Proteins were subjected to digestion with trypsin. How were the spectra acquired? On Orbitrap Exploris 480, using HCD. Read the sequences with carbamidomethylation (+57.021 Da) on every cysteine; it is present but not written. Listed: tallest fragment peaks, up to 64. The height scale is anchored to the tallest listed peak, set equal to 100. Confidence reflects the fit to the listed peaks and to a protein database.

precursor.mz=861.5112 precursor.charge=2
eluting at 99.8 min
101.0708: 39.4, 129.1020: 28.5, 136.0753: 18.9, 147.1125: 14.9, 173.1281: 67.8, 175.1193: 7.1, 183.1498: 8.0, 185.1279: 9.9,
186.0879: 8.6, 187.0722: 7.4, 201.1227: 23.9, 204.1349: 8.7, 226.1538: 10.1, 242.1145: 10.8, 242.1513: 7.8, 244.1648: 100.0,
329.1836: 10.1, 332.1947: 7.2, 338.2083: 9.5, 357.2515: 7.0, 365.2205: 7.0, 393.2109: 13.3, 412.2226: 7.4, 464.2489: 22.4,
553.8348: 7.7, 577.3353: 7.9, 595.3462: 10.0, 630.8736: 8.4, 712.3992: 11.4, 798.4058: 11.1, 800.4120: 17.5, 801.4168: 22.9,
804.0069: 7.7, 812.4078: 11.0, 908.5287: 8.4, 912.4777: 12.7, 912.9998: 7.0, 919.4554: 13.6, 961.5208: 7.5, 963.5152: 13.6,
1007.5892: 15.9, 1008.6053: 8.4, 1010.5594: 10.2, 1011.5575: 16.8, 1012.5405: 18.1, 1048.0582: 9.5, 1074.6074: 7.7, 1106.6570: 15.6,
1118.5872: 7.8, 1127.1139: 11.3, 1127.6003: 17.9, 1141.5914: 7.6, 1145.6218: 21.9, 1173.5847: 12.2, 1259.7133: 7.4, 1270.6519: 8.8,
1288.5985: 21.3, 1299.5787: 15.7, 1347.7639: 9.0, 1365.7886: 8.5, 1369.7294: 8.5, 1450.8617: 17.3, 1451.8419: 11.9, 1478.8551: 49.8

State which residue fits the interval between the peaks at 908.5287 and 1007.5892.
The spacing of 99.0605 matches valine (V), whose residue mass is 99.0684.

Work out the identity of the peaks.
147.1125 is y1+ | 244.1648 is y2+ | 357.2515 is y3+ | 804.0069 is y15++ | 712.3992 is b6+ | 908.5287 is b8+ | 1007.5892 is b9+ | 1106.6570 is b10+ | 553.8348 is b10++ | 1365.7886 is b13+ | 1478.8551 is b14+ | 129.1020 is y1-H2O+ | 226.1538 is y2-H2O+ | 595.3462 is b11-H2O++ | 630.8736 is b12-H2O++ | 1347.7639 is b13-H2O+ | 1450.8617 is a14+

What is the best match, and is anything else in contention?
DVIIRDPVVVTASLPK
Confidence in the match: 99%
Looks chimeric with: SIQGTGITPDIKVEEPLPEELQGK/3 at m/z 860.12, with 201.1227 is b2+ | 204.1349 is y2+ | 329.1836 is b3+ | 332.1947 is y3+ | 800.4120 is y7+ | 1010.5594 is y9+